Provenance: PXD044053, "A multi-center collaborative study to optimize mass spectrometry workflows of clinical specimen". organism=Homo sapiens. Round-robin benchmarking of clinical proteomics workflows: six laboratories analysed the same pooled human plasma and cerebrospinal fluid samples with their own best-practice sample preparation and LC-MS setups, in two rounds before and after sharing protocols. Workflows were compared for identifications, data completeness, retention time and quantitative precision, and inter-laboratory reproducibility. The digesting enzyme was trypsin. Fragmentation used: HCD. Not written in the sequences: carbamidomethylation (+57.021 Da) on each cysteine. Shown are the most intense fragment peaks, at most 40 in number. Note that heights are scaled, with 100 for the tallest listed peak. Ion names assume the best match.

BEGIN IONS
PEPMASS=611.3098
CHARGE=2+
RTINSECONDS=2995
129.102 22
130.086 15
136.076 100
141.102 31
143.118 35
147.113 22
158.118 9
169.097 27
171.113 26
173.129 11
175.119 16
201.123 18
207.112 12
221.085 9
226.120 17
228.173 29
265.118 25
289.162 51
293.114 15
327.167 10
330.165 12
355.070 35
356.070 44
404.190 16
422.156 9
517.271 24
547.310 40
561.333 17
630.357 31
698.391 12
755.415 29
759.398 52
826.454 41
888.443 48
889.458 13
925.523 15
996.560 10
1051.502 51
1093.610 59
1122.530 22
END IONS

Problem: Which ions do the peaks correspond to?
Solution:
175.119	y1
289.162	y2
404.190	y3
517.271	y4
630.357	y5
759.398	y6
888.443	y7
1051.502	y8
171.113	b2
143.118	a2
265.118	internal YE-CO
293.114	internal YE
422.156	internal YEE
136.076	immonium Y

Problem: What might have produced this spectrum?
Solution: VAYEELLDNR
Confidence in the match: 99%
Alternative assignments: none close
Further peaks fit a co-eluting peptide: APQTVELPAVAGHTLTAR, 3+, precursor 611.34. Ions: b2 169.097, y5 561.333, y6 698.391, y7 755.415, y8 826.454, y9 925.523, y10 996.560, y11 1093.610